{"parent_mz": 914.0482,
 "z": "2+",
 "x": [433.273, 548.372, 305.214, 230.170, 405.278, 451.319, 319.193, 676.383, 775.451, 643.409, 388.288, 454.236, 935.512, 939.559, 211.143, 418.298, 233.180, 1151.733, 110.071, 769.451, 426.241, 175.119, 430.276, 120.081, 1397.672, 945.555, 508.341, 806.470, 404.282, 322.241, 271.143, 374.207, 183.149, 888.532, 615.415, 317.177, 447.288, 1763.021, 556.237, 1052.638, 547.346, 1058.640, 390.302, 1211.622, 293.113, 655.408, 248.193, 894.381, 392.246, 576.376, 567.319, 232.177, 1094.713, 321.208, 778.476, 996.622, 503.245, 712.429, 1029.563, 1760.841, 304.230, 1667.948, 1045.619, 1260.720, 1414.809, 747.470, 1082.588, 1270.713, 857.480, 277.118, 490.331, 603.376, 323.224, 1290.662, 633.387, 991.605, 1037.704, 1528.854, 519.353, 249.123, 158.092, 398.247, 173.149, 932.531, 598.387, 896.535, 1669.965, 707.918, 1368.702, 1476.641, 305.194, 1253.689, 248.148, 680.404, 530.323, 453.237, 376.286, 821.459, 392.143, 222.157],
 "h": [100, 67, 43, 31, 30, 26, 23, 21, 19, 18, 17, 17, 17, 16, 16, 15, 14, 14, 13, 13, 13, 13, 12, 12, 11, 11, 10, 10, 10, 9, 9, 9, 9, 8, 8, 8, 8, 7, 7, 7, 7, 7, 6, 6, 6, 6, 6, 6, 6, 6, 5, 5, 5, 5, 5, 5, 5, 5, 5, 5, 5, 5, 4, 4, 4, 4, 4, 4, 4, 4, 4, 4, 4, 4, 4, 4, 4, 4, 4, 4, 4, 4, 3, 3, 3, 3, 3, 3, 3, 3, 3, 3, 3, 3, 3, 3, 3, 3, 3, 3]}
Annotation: 451.319 y1 +K[+304.2071] | 508.341 y2 +G | 655.408 y3 +F | 712.429 y4 +G | 769.451 y5 +G | 939.559 y7 +GI | 1052.638 y8 +I | 418.298 b1 +[+304.2071]-L | 547.346 b2 +E | 676.383 b3 +E | 775.451 b4 +V | 888.532 b5 +I | 945.555 b6 +G | 1058.640 b7 +I | 490.331 y2-H2O | 390.302 a1 | 120.081 imm(F) | 305.214 whole tag
Best candidate: [+304.2071]-LEEVIGIGGFGK[+304.2071]
Confidence: very high, 99%
Mods: a TMTpro tag on the N-terminus and a TMTpro tag on K12
Elemental formula: C72[13C]14H141N15[15N]4O23
Error: +1.1 ppm
Bonds covered: 11 of 11
Protein: Mitogen-activated protein kinase kinase kinase 11 (Map3k11, Q80XI6)
Protein positions: 120-131

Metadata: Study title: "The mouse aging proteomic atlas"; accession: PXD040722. Source species: Mus musculus. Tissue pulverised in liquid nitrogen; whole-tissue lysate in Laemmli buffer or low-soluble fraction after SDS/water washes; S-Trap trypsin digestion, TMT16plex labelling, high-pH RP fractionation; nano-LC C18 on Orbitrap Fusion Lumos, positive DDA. Experimental condition: strain: C57BL/6J; genotype: wild type; mixed in run: ages 6, 15, 24 and 30 months. Enzymatic digestion was performed using trypsin. Instrument of acquisition: Orbitrap Fusion Lumos.